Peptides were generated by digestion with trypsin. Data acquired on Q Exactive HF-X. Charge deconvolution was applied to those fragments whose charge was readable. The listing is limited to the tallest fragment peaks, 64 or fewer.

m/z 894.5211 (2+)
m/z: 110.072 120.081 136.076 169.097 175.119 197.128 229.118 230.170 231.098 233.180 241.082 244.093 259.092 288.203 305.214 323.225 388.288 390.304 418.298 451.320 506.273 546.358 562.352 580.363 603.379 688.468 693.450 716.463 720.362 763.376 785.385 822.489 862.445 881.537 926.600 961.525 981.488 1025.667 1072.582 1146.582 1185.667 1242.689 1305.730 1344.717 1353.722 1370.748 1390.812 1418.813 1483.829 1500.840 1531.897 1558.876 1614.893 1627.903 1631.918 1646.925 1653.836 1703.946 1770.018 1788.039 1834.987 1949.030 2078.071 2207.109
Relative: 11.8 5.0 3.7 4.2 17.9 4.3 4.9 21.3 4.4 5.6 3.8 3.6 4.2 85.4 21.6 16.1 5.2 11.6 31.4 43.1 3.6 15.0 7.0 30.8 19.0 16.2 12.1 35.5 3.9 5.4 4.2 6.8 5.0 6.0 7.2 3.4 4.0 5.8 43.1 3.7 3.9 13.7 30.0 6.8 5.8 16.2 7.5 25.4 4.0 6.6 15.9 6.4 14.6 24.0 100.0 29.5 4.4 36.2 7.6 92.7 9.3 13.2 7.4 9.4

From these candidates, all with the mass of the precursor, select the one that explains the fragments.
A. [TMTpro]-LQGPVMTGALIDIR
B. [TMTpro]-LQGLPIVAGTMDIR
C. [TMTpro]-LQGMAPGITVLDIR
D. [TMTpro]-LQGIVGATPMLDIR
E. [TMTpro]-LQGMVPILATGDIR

Option B, [TMTpro]-LQGLPIVAGTMDIR.

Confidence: confident, 99%
Ions assigned: y1+ 175.12; y2+ 288.20; y7+ 763.38; y8+ 862.45; y10+ 1072.58; y11+ 1185.67; y12+ 1242.69; y13+ 1370.75; b1+ 418.30; b2+ 546.36; b3+ 603.38; b4+ 716.46; b6+ 926.60; b7+ 1025.67; b12+ 1500.84; y13-NH3+ 1353.72; a1+ 390.30; a4+ 688.47; precursor+ 1788.04; tag ion 305.21